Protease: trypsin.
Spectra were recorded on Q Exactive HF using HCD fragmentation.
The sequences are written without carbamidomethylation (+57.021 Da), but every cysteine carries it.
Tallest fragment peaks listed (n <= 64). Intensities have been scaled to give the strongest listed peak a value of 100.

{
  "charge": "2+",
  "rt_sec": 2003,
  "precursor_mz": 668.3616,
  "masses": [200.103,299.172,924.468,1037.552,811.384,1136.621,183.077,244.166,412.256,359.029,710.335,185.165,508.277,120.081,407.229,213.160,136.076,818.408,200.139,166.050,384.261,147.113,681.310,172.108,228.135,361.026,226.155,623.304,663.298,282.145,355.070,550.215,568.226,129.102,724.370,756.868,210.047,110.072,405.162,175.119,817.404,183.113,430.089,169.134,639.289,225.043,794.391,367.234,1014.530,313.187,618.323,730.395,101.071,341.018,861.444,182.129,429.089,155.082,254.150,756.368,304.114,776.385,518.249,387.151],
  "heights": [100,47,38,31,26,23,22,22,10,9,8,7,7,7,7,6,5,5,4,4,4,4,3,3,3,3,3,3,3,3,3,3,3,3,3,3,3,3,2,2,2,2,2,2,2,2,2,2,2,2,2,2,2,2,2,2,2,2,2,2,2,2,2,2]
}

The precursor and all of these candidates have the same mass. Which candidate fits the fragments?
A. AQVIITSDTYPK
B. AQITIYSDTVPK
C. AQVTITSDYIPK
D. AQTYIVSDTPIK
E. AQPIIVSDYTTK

Result: A, AQVIITSDTYPK. Matched b and y ions: 13 for A, 5 for B, 6 for C, 3 for D and 3 for E.

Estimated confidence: 0.99
Peak identities: 147.113 y1; 244.166 y2; 407.229 y3; 508.277 y4; 623.304 y5; 710.335 y6; 811.384 y7; 924.468 y8; 1037.552 y9; 1136.621 y10; 200.103 b2; 299.172 b3; 412.256 b4; 129.102 y1-H2O; 226.155 y2-H2O; 183.077 b2-NH3; 282.145 b3-NH3; 172.108 a2; 384.261 a4; 185.165 int VI-CO; 200.139 int QV-CO; 213.160 int VI; 228.135 int QV; 304.114 int TSD; 405.162 int TSDT; 101.071 Q immonium; 136.076 Y immonium